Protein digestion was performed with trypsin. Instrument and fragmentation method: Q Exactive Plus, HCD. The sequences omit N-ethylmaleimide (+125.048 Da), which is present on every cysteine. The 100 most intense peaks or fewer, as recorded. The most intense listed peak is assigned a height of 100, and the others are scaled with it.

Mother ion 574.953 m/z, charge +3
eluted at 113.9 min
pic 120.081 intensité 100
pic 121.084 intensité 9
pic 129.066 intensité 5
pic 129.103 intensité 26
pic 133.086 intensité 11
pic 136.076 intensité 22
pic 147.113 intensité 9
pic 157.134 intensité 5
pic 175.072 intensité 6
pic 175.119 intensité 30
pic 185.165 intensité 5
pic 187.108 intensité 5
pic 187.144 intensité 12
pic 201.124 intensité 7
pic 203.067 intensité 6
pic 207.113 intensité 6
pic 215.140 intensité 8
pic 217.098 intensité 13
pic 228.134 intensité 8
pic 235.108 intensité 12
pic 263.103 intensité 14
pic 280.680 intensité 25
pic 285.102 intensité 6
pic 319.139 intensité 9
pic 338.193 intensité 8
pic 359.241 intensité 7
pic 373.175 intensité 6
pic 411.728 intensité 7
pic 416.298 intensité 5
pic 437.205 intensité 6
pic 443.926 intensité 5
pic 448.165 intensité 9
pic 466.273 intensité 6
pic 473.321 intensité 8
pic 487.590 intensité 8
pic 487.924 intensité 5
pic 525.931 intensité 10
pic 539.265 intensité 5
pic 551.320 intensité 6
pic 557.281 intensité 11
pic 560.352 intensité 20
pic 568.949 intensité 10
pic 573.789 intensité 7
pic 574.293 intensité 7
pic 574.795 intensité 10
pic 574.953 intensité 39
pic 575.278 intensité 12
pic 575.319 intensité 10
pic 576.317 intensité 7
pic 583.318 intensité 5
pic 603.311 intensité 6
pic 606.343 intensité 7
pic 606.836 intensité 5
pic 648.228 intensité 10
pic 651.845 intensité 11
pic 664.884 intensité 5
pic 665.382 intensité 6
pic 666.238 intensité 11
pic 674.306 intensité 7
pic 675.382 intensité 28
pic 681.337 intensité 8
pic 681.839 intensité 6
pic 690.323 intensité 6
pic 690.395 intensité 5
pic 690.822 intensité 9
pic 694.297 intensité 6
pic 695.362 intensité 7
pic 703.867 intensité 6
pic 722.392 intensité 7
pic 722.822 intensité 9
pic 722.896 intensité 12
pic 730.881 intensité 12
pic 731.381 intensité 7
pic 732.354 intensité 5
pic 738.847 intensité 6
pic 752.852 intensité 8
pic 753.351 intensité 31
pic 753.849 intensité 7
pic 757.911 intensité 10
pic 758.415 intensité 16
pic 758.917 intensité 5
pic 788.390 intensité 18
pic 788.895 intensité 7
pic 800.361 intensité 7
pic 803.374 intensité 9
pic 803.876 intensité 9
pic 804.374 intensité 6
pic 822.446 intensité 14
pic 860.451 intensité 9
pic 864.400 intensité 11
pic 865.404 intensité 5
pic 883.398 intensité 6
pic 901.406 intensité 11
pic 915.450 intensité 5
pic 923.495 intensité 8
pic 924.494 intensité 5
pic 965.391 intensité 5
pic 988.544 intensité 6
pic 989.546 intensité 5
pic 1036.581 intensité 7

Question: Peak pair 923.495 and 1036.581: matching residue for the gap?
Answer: The two peaks differ by 113.086; this matches leucine or isoleucine (L/I), residue mass 113.084.

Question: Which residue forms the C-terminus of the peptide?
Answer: Arginine (R)

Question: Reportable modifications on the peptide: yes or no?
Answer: No.

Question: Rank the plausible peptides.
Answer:
1. FDASHELTFDSGLKR (very high, 99%)

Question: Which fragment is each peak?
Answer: 120.081 (imm F), 121.084 (imm F isotope), 175.072 (internal DS-CO), 175.119 (y_1), 187.144 (internal LT-CO), 203.067 (internal DS), 215.140 (internal LT), 235.108 (a_2), 263.103 (b_2), 280.680 (y_5^2+), 338.193 (y_6^2+), 373.175 (internal DSGL), 411.728 (y_7^2+), 416.298 (y_3), 473.321 (y_4), 487.590 (y_13^3+), 487.924 (y_13^3+ isotope), 525.931 (y_14^3+), 560.352 (y_5), 568.949 (p-H2O^3+), 574.953 (p^3+), 583.318 (y_10^2+), 651.845 (y_11^2+), 675.382 (y_6), 695.362 (y_12^2+), 730.881 (y_13^2+), 731.381 (y_13^2+ isotope), 788.390 (y_14^2+), 788.895 (y_14^2+ isotope), 800.361 (b_7), 822.446 (y_7), 883.398 (b_8-H2O), 901.406 (b_8), 923.495 (y_8), 924.494 (y_8 isotope), 1036.581 (y_9)